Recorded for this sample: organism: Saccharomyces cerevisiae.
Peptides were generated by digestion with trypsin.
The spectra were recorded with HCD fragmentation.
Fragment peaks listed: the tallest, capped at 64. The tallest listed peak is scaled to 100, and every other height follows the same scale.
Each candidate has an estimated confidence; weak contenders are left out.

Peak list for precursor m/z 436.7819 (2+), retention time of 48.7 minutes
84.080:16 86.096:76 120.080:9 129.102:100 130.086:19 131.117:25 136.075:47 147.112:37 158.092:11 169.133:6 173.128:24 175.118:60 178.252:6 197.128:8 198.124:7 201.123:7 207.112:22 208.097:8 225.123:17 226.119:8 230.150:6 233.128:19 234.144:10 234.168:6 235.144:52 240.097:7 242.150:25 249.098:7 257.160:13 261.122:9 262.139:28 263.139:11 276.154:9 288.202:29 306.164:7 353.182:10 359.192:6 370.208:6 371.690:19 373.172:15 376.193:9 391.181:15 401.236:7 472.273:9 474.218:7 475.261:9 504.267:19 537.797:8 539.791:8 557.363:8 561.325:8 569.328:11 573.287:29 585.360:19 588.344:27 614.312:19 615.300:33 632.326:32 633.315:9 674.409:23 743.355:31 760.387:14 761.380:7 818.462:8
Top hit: LSSAIILR
Conf.: 0.30
Alternative assignments: something else, probability 0.70
Precursor neutral mass: 871.549 Da
Peak annotations: Imm-L/I = 86.10, y1-NH3 = 158.09, a2 = 173.13, y1 = 175.12, b2 = 201.12, y2 = 288.20, b4 = 359.19, b5 = 472.27, a6 = 557.36, b6 = 585.36